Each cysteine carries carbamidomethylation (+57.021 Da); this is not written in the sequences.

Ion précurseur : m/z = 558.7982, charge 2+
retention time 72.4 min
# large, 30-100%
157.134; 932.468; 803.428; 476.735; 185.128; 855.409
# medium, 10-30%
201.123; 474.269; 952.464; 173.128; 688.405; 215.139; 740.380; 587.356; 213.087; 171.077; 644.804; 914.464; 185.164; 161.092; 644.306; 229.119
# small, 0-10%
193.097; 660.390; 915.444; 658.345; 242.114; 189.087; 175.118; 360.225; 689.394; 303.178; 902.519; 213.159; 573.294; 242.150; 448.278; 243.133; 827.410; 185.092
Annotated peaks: 360.225 = y3+; 474.269 = y4+; 587.356 = y5+; 688.405 = y6+; 803.428 = y7+; 932.468 = y8+; 185.128 = b2+; 914.464 = y8-H2O+; 915.444 = y8-NH3+; 952.464 = b9-H2O+; 157.134 = a2+; 215.139 = internal TL; 243.133 = internal LE
Hits:
* ALEDTLNNVK | 99%
Modifications: none
Backbone bonds with an ion: 6 of 9
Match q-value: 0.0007
Source protein: 1-deoxy-D-xylulose-5-phosphate synthase (dxs, O67036)
Position in protein: 261-270
Taxon: Aquifex aeolicus
Precursor neutral mass: 1115.582 Da
Stretches of unproven order: A1-L2, N8-K10

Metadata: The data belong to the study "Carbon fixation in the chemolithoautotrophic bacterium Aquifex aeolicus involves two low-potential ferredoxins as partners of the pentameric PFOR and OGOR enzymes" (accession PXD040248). Sample source (organism): Aquifex aeolicus. Conditions of this sample: strain: VF5; material: cells; medium: SME mineral medium with thiosulfate under H2/CO2; time: late exponential phase; extract: total protein extract (5% SDS), S-Trap digestion. The protease used was trypsin. Tandem mass spectra were obtained on Q Exactive by means of HCD fragmentation.